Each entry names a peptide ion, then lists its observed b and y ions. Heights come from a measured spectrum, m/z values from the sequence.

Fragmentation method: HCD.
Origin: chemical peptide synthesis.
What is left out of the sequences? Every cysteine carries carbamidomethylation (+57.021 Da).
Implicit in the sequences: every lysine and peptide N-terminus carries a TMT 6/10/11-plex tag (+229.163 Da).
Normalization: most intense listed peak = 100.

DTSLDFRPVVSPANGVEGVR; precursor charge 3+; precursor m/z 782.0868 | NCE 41
175.119	47	y1
331.209	36	y3
345.197	27	b1
446.245	11	b2
460.251	3	y4
532.782	9	b7^2
533.277	24	b3
616.341	7	y6
630.843	4	b9^2
646.361	14	b4
680.377	4	b10^2
718.902	4	y14^2
723.893	13	b11^2
730.384	6	y7
761.388	100	b5
792.436	60	y15^2
801.421	6	y8
807.938	7	b13^2
864.960	7	b14^2
893.470	10	b15^2
898.474	23	y9
908.456	7	b6
985.506	22	y10
1000.532	8	y19^2
1084.575	16	y11
1085.571	5	b19^2
1183.643	4	y12
1280.696	33	y13

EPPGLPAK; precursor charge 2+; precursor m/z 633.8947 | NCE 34
359.213	84	b1
376.276	10	y1
406.266	8	y6^2
447.313	2	y2
454.792	100	y7^2
456.266	10	b2
544.366	53	y3
610.340	3	b4
657.450	3	y4
714.471	7	y5
723.424	9	b5
811.524	12	y6
908.577	41	y7

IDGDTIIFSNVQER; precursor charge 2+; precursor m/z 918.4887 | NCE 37
175.119	81	y1
304.162	8	y2
343.254	49	b1
432.220	12	y3
458.281	100	b2
515.303	7	b3
531.289	11	y4
553.304	3	y9^2
630.330	94	b4
645.331	10	y5
731.377	55	b5
732.363	33	y6
844.461	87	b6
879.432	29	y7
957.545	61	b7
992.516	31	y8
1104.614	17	b8
1105.600	27	y9
1191.646	7	b9
1206.648	68	y10
1305.689	13	b10
1321.675	5	y11
1378.696	72	y12
1404.757	7	b11
1493.723	37	y13
1532.816	3	b12
1661.858	10	b13

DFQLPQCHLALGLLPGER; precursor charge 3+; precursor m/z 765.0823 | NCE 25
175.119	12	y1
345.197	4	b1
458.236	40	y4
571.320	17	y5
588.348	11	y11^2
620.324	12	b3
628.308	81	b8^2
668.364	10	y12^2
684.404	14	y6
684.850	100	b9^2
720.369	86	b10^2
733.408	41	b4
741.425	68	y7
776.911	65	b11^2
780.919	28	y14^2
805.422	22	b12^2
854.509	47	y8
861.964	29	b13^2
918.506	36	b14^2
925.547	90	y9
958.520	12	b6
975.025	3	y17^2
1038.631	35	y10
1060.064	4	b17^2
1118.550	16	b7
1175.690	10	y11
1335.720	4	y12

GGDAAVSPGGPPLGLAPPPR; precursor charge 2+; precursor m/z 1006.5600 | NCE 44
175.119	11	y1
272.172	8	y2
287.192	7	b1
344.213	5	b2
369.224	11	y3
459.240	100	b3
466.277	45	y4
530.277	51	b4
536.319	1	y11^2
537.314	8	y5
601.314	61	b5
650.398	3	y6
700.383	26	b6
707.420	5	y7
787.415	16	b7
820.504	1	y8
917.557	3	y9
941.489	4	b9
998.510	10	b10
1014.609	6	y10
1071.631	3	y11
1128.652	4	y12
1225.705	10	y13
1312.737	6	y14
1362.721	1	b14
1411.806	2	y15
1553.880	4	y17

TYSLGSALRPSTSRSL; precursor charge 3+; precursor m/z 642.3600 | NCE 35
132.102	12	y1
219.134	15	y2
331.218	24	b1
374.203	19	y7^2
452.254	16	y8^2
494.281	18	b2
563.315	15	y5
581.313	38	b3
589.840	46	b9^2
616.341	8	y12^2
638.367	8	b10^2
650.347	7	y6
672.883	7	y13^2
694.397	23	b4
716.399	16	y14^2
732.406	12	b12^2
747.400	100	y7
751.419	22	b5
775.922	13	b13^2
797.931	24	y15^2
838.451	20	b6
909.488	31	b7

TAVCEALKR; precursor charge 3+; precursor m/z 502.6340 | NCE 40
175.119	99	y1
266.692	3	y2^2
323.234	4	y3^2
331.218	30	b1
358.753	73	y4^2
402.255	85	b2
423.274	6	y5^2
501.323	100	b3
532.377	5	y2
552.823	13	y7^2
588.342	35	y8^2
661.354	42	b4
666.391	40	b8^2
716.498	10	y4
790.397	55	b5
845.541	7	y5
861.434	36	b6
974.518	14	b7
1005.571	25	y6
1104.640	11	y7

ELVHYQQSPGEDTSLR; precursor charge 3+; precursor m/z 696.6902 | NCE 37
175.119	16	y1
288.203	2	y2
354.716	59	b4^2
359.213	10	b1
375.235	3	y3
436.247	13	b5^2
437.717	8	y8^2
472.297	35	b2
476.283	30	y4
500.277	22	b6^2
564.306	8	b7^2
571.365	100	b3
591.310	10	y5
607.822	3	b8^2
708.424	38	b4
720.352	3	y6
759.353	2	y13^2
777.374	14	y7
857.418	4	b13^2
871.488	7	b5
874.427	53	y8
961.458	25	y9
999.546	3	b6
1089.517	11	y10
1127.605	1	b7
1214.637	1	b8
1217.576	8	y11
1380.639	5	y12

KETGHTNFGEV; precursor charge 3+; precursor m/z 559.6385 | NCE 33
118.086	16	y1
247.129	6	y2
294.218	4	b1^2
304.150	4	y3
358.739	4	b2^2
437.774	12	b4^2
451.219	6	y4
506.303	92	b5^2
556.827	37	b6^2
613.848	100	b7^2
687.383	27	b8^2
715.893	59	b9^2
780.415	37	b10^2
874.540	4	b4

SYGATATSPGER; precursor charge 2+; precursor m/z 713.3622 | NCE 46
175.119	100	y1
304.162	5	y2
317.202	58	b1
361.183	2	y3
458.236	47	y4
480.266	22	b2
537.287	45	b3
545.268	17	y5
608.324	54	b4
646.315	8	y6
709.372	52	b5
717.353	11	y7
780.409	29	b6
818.400	8	y8
881.457	11	b7
889.437	3	y9
946.459	11	y10
968.489	4	b8
1109.522	9	y11

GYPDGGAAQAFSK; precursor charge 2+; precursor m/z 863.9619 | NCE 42
287.192	100	b1
376.276	43	y1
450.255	64	b2
463.308	34	y2
610.376	30	y3
662.335	57	b4
681.413	27	y4
719.356	5	b5
776.378	17	b6
809.472	10	y5
847.415	16	b7
880.509	7	y6
918.452	9	b8
951.546	3	y7
1046.510	11	b9
1065.589	11	y9
1180.616	6	y10
1277.669	5	y11

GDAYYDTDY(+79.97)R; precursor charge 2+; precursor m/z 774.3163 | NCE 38
175.119	14	y1
287.192	4	b1
402.219	32	b2
418.149	100	y2
473.256	14	b3
533.176	2	y3
634.223	20	y4
636.319	18	b4
749.250	2	y5
799.382	6	b5
912.313	2	y6
914.409	16	b6
1015.457	2	b7
1075.377	2	y7
1130.484	14	b8
1146.414	6	y8
1373.514	2	b9